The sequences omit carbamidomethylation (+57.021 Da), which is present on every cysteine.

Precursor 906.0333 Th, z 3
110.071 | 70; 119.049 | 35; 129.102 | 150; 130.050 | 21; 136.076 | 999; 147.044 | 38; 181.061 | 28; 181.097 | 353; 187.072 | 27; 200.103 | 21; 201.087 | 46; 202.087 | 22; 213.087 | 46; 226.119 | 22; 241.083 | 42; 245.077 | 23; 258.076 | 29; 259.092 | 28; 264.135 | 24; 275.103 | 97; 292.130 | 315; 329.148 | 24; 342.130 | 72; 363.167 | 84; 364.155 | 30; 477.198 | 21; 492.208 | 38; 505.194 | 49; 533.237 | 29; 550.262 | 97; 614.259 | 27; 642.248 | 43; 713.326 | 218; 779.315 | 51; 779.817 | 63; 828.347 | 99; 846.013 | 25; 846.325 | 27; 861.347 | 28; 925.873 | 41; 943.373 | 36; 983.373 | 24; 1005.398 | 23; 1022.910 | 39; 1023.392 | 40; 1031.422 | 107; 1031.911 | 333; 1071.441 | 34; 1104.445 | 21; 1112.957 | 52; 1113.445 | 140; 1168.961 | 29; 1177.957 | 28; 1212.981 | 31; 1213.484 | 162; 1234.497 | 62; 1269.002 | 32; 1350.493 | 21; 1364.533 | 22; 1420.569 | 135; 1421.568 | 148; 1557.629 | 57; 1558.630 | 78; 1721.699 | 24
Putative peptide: YQAEYPDEYHGEYQDDYPRDY
ID confidence: high, 99%
Formula: C122H154N28O44; Theoretical neutral mass: 2715.0674 Da; Protein: Calponin-3 (CNN3, Q15417); Observed mass: 2715.078 Da; Order not shown by the fragments: Y1-Q2, P6-Y9, G11-E12, P18-Y21
Fragment annotation:
110.071 | 70 [Imm-H]; 119.049 | 35 [?]; 129.102 | 150 [?]; 130.050 | 21 [?]; 136.076 | 999 [Imm-Y]; 147.044 | 38 [?]; 181.061 | 28 [?]; 181.097 | 353 [?]; 187.072 | 27 [int. GE]; 200.103 | 21 [int. QA]; 201.087 | 46 [int. AE]; 202.087 | 22 [?]; 213.087 | 46 [int. PD]; 226.119 | 22 [?]; 241.083 | 42 [?]; 245.077 | 23 [int. DE]; 258.076 | 29 [?]; 259.092 | 28 [?]; 264.135 | 24 [a2]; 275.103 | 97 [b2-NH3]; 292.130 | 315 [b2]; 329.148 | 24 [int. QAE]; 342.130 | 72 [int. PDE]; 363.167 | 84 [b3]; 364.155 | 30 [?]; 477.198 | 21 [?]; 492.208 | 38 [b4]; 505.194 | 49 [int. EYPD]; 533.237 | 29 [y4-NH3]; 550.262 | 97 [y4]; 614.259 | 27 [?]; 642.248 | 43 [int. PDEYH]; 713.326 | 218 [y5]; 779.315 | 51 [y12²⁺]; 779.817 | 63 [y12²⁺+i]; 828.347 | 99 [y6]; 846.013 | 25 [?]; 846.325 | 27 [?]; 861.347 | 28 [?]; 925.873 | 41 [?]; 943.373 | 36 [y7]; 983.373 | 24 [?]; 1005.398 | 23 [?]; 1022.910 | 39 [?]; 1023.392 | 40 [?]; 1031.422 | 107 [y16²⁺]; 1031.911 | 333 [?]; 1071.441 | 34 [y8]; 1104.445 | 21 [?]; 1112.957 | 52 [?]; 1113.445 | 140 [?]; 1168.961 | 29 [y18-NH3²⁺]; 1177.957 | 28 [?]; 1212.981 | 31 [y19²⁺]; 1213.484 | 162 [?]; 1234.497 | 62 [y9]; 1269.002 | 32 [?]; 1350.493 | 21 [?]; 1364.533 | 22 [?]; 1420.569 | 135 [y11]; 1421.568 | 148 [y11+i]; 1557.629 | 57 [y12]; 1558.630 | 78 [y12+i]; 1721.699 | 24 [?]

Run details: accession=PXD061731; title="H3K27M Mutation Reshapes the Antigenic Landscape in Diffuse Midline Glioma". The sample was taken from Homo sapiens. Cell pellets lysed in CHAPS buffer; HLA-I complexes immunoprecipitated with W6/32 on magnetic protein A beads; acid elution, C18 cleanup, stepwise acetonitrile fractions pooled into three pools; nanoLC C18 90-min gradient, Orbitrap Exploris 480 DDA, HCD. Experimental condition: strain: BT245; material: cells; genotype: H3K27M knockout (mutant H3F3A allele disrupted); health: diffuse midline glioma, H3K27-altered; treatment: untreated; medium: tumour stem medium; extract: HLA class I immunoprecipitation (W6/32). These are peptides measured without any protease digest. Instrument = Orbitrap Exploris 480; fragmentation = HCD.